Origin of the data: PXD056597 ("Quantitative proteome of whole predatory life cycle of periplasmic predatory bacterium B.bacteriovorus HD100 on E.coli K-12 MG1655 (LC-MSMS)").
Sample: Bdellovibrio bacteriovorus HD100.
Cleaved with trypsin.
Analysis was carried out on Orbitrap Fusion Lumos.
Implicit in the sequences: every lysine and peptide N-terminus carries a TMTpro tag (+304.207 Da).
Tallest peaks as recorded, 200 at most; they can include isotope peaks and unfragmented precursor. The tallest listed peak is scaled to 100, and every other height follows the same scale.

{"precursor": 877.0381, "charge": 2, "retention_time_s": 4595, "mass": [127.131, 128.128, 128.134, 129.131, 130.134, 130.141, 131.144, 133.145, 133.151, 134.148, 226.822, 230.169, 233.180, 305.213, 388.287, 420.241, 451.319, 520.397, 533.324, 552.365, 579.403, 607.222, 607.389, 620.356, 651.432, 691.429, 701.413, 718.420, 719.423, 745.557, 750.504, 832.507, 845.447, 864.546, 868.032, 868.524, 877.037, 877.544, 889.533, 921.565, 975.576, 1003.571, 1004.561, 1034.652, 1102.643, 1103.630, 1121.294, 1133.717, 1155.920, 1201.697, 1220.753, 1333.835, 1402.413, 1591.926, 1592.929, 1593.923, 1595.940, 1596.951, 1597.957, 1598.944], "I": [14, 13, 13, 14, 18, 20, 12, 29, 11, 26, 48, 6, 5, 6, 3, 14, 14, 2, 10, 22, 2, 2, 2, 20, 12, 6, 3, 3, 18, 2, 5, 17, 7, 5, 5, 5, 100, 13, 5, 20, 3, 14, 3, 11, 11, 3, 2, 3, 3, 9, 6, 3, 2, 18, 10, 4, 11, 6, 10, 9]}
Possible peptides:
  DLSVIGNVVTK, 0.99
PTMs: only the fixed ones
Calculated mass: 1752.0642 Da
Share of listed intensity explained: 76%
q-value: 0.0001
Taxon: Bdellovibrio bacteriovorus
Precursor neutral mass: 1752.062 Da
Residues the ladder does not order: none
Peaks accounted for:
* 451.319 = y1
* 552.365 = y2
* 651.432 = y3
* 750.504 = y4
* 864.546 = y5
* 921.565 = y6
* 1034.652 = y7
* 1133.717 = y8
* 1220.753 = y9
* 1333.835 = y10
* 420.241 = b1
* 533.324 = b2
* 620.356 = b3
* 719.423 = b4
* 832.507 = b5
* 889.533 = b6
* 1003.571 = b7
* 1102.643 = b8
* 1201.697 = b9
* 701.413 = b4-H2O
* 691.429 = a4
* 975.576 = a7
* 868.032 = p-H2O++
* 877.037 = p++
* 305.213 = cleaved tag
* 127.131 = reporter ion
* 128.128 = reporter ion
* 128.134 = reporter ion
* 129.131 = reporter ion
* 130.134 = reporter ion
* 130.141 = reporter ion
* 131.144 = reporter ion
* 133.145 = reporter ion
* 133.151 = reporter ion
* 134.148 = reporter ion
* 877.544 = p++ 13C